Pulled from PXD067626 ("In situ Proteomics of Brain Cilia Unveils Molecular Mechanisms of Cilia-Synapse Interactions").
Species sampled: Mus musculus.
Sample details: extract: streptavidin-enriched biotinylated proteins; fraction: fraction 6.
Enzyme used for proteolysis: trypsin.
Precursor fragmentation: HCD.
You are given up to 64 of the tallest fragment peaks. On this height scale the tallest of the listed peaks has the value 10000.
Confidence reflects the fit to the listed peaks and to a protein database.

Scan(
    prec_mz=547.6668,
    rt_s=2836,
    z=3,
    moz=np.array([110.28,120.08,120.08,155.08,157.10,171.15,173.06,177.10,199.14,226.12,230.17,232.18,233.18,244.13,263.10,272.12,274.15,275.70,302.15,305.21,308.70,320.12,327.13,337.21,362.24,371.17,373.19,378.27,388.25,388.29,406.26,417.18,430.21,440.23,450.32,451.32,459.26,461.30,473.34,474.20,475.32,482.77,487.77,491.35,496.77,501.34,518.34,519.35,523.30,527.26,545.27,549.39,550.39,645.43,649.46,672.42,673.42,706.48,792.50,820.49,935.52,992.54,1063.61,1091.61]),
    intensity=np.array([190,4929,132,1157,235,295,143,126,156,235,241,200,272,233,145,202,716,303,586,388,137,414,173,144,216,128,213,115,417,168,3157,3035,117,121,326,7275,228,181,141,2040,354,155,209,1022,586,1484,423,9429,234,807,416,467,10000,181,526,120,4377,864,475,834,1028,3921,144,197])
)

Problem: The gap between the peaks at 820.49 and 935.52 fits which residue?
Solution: Measured gap 115.03 versus residue mass 115.03: a match to aspartate (D).

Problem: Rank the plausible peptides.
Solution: (tmtpro)-TIPGFDGVVK(tmtpro)
Assignment confidence: very strong
Close rivals: none

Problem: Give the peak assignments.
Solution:
ion	m/z
y2	550.39
b2	519.35
y1	451.32
immonium F	120.08
b4	673.42
b7	992.54
b1	406.26
int. PGFD	417.18
int. PGFDG	474.20
b2-H2O	501.34
int. PG	155.08
b6	935.52
a2	491.35
y4	706.48
b5	820.49
int. PGF	302.15
y3	649.46
a5	792.50
int. GFD	320.12
tag ion	305.21
y2^2	275.70
int. VV-CO	171.15
int. GV	157.10
int. DGV	272.12
b8	1091.61
a4	645.43
int. VV	199.14
int. FD	263.10
a8	1063.61
int. DG	173.06
a1	378.27

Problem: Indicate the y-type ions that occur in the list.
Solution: y1, y2, y3 and y4.

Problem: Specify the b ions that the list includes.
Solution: b1, b2, b4, b5, b6, b7 and b8.